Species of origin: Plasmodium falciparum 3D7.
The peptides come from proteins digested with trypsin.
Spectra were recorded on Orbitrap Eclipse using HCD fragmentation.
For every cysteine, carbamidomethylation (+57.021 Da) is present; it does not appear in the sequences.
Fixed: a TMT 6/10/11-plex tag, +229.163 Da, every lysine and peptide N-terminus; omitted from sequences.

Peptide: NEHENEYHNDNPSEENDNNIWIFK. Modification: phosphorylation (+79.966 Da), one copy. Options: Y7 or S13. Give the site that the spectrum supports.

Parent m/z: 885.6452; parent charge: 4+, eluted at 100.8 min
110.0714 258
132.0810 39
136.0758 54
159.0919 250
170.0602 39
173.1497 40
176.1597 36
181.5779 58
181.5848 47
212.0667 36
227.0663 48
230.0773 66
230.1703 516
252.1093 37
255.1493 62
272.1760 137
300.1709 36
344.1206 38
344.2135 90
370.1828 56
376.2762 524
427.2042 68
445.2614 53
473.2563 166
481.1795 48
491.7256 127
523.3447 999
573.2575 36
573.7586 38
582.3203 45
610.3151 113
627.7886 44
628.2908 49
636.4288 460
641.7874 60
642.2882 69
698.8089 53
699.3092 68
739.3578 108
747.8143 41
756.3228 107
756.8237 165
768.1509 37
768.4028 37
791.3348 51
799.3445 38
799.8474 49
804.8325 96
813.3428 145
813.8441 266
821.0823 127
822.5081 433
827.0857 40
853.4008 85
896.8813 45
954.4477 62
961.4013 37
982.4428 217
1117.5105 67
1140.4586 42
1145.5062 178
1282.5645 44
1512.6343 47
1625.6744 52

S13 is the modified position, so the peptide reads NEHENEYHNDNPS(ph)EENDNNIWIFK. The modification must be on S13, not on Y7, to fit b10²⁺ at 756.3228, b11²⁺ at 813.3428 and b7 at 1145.5062.

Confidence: 0.99
Fragment ions:
H immonium 110.0714
Y immonium 136.0758
W immonium 159.0919
internal-ND 230.0773
intact tag 230.1703
internal-HN 252.1093
internal-IW-CO 272.1760
internal-IW 300.1709
internal-NDN 344.1206
b1 344.2135
b4²⁺ 370.1828
y1 376.2762
b5²⁺ 427.2042
a2 445.2614
b2 473.2563
internal-HNDN 481.1795
b6²⁺ 491.7256
y2 523.3447
b7²⁺ 573.2575
b7²⁺ M+1 573.7586
a3 582.3203
b3 610.3151
y3 636.4288
b8²⁺ 641.7874
b8²⁺ M+1 642.2882
b9²⁺ 698.8089
b9²⁺ M+1 699.3092
b4 739.3578
b10-NH3²⁺ 747.8143
b10²⁺ 756.3228
b10²⁺ M+1 756.8237
y23⁴⁺ 799.8474
b11-NH3²⁺ 804.8325
b11²⁺ 813.3428
b11²⁺ M+1 813.8441
y4 822.5081
b5 853.4008
a6 954.4477
b6 982.4428
a7 1117.5105
b7 1145.5062
b8 1282.5645
b11 1625.6744